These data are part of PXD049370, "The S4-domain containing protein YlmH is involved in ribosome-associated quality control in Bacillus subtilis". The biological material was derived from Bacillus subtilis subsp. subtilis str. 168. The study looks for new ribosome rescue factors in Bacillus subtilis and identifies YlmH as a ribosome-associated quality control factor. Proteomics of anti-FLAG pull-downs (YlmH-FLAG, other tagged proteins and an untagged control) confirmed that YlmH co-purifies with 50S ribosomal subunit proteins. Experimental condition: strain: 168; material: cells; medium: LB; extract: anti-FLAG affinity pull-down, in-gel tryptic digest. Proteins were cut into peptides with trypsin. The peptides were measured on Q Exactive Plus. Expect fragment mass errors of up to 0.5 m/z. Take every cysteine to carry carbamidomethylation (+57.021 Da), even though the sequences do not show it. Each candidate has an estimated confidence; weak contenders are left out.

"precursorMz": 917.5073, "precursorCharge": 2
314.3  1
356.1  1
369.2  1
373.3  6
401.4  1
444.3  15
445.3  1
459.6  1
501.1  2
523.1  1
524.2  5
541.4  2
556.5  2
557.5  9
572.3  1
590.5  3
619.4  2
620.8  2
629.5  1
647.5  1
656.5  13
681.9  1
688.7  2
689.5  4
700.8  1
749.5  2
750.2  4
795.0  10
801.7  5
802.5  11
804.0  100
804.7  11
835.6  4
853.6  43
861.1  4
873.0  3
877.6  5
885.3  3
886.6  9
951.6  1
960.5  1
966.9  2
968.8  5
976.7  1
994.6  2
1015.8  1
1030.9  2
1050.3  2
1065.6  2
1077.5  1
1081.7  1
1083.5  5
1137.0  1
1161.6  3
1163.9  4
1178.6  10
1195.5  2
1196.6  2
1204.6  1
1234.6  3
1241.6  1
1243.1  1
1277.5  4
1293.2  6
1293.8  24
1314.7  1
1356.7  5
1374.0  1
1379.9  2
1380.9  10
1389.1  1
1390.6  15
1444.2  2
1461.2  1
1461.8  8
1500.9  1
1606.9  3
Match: INPESPN[Deamidated]IQAIVIAPTR
Est. probability: 0.95
Mods: deamidation on N7
Theoretical neutral mass: 1832.9996 Da
Matched intensity: 56%
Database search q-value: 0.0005
Fragment ions: 373.3 [y3], 444.3 [y4], 445.3 [y4 13C], 524.2 [b5-NH3], 557.5 [y5], 656.5 [y6], 795.0 [y15-H2O(2+)], 804.0 [y15(2+)], 861.1 [y16(2+)], 968.8 [y9], 1065.6 [b10], 1161.6 [b11-NH3], 1178.6 [b11], 1293.8 [y12], 1380.9 [y13], 1390.6 [b13], 1461.8 [b14], 1606.9 [y15]